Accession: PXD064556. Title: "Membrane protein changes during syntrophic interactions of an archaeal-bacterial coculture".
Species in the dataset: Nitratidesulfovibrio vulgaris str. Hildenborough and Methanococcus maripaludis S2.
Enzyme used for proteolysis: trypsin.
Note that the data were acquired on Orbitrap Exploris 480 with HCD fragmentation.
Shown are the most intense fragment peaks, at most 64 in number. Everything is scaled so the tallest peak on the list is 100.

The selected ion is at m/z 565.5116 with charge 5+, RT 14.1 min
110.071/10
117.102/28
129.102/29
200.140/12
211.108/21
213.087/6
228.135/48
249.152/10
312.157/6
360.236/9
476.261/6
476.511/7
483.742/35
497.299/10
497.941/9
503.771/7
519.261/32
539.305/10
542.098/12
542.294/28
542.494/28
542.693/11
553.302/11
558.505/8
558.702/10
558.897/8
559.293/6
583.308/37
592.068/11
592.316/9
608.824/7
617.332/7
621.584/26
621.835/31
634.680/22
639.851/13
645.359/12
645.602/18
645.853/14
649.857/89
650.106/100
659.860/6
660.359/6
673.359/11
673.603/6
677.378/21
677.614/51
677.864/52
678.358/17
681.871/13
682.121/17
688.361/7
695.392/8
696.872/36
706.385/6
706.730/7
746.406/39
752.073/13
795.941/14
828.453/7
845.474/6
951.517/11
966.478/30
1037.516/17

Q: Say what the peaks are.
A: y3 +KGR at 360.236; y4 +H at 497.299; y4^2+ at 249.152; y8 at 966.478; y8^2+ at 483.742; y9 +A at 1037.516; y9^2+ at 519.261; y10^2+ +K at 583.308; y11^2+ +I at 639.851; y12^2+ +N at 696.872; y13^2+ +V at 746.406; y13^3+ at 497.941; y14^2+ +V at 795.941; y15^2+ +V at 845.474; y17^2+ +PD at 951.517; y17^3+ at 634.680; y18^3+ +K at 677.378; y19^3+ +S at 706.385; y20^3+ +H at 752.073; b2 +VQ at 228.135; b11^2+ at 617.332; y12-NH3^2+ at 688.361; b2-NH3 at 211.108; b5-NH3 at 553.302; b11-NH3^2+ at 608.824; a2 at 200.140; int PD at 213.087; int PDV at 312.157; immonium H at 110.071

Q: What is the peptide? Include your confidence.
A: VQLTQHSKPDVVVNIKAPNEEHKGR, 99%

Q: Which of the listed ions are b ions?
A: b2 and b11.